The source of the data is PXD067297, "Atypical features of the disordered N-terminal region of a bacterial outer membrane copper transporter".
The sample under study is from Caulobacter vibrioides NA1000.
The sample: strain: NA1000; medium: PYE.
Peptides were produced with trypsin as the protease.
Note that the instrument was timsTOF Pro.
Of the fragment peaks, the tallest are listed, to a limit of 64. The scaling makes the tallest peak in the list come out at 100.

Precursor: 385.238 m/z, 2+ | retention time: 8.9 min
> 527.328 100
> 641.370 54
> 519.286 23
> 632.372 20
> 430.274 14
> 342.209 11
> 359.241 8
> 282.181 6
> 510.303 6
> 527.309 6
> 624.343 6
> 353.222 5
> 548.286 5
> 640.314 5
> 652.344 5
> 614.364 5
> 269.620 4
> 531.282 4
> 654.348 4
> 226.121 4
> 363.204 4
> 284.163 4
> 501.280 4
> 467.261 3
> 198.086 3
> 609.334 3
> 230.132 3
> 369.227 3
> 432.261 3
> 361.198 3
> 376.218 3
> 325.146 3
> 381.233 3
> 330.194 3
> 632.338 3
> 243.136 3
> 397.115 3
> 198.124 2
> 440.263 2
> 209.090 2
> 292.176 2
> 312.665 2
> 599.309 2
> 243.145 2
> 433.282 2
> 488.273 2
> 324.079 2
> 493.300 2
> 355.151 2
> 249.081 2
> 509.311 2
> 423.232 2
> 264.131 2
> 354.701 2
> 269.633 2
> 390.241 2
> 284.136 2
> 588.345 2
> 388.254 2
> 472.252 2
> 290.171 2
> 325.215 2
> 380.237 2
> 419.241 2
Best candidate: KNPALAR, probability 0.95
Chemical formula: C33H60N12O9; Theoretical neutral mass: 768.4606 Da; Matched intensity: 52%; Bond coverage: 4 of 6; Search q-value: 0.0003; From protein: Vitamin B12-dependent ribonucleotide reductase (CCNA_01966, A0A0H3C970); Protein positions: 168-174; Species: Caulobacter vibrioides; Neutral mass: 768.461 Da
Assigned peaks:
> 527.328 100 [y5]
> 641.370 54 [y6]
> 519.286 23 [n/a]
> 632.372 20 [n/a]
> 430.274 14 [y4]
> 342.209 11 [y3-NH3]
> 359.241 8 [y3]
> 282.181 6 [int PAL]
> 510.303 6 [y5-NH3]
> 527.309 6 [n/a]
> 624.343 6 [y6-NH3]
> 353.222 5 [n/a]
> 548.286 5 [n/a]
> 640.314 5 [n/a]
> 652.344 5 [n/a]
> 614.364 5 [n/a]
> 269.620 4 [n/a]
> 531.282 4 [n/a]
> 654.348 4 [n/a]
> 226.121 4 [b2-NH3]
> 363.204 4 [n/a]
> 284.163 4 [n/a]
> 501.280 4 [n/a]
> 467.261 3 [n/a]
> 198.086 3 [n/a]
> 609.334 3 [n/a]
> 230.132 3 [n/a]
> 369.227 3 [n/a]
> 432.261 3 [n/a]
> 361.198 3 [n/a]
> 376.218 3 [n/a]
> 325.146 3 [n/a]
> 381.233 3 [n/a]
> 330.194 3 [n/a]
> 632.338 3 [n/a]
> 243.136 3 [n/a]
> 397.115 3 [n/a]
> 198.124 2 [n/a]
> 440.263 2 [n/a]
> 209.090 2 [n/a]
> 292.176 2 [n/a]
> 312.665 2 [n/a]
> 599.309 2 [n/a]
> 243.145 2 [b2]
> 433.282 2 [n/a]
> 488.273 2 [n/a]
> 324.079 2 [n/a]
> 493.300 2 [n/a]
> 355.151 2 [n/a]
> 249.081 2 [n/a]
> 509.311 2 [n/a]
> 423.232 2 [n/a]
> 264.131 2 [n/a]
> 354.701 2 [n/a]
> 269.633 2 [n/a]
> 390.241 2 [n/a]
> 284.136 2 [n/a]
> 588.345 2 [n/a]
> 388.254 2 [n/a]
> 472.252 2 [n/a]
> 290.171 2 [n/a]
> 325.215 2 [n/a]
> 380.237 2 [n/a]
> 419.241 2 [n/a]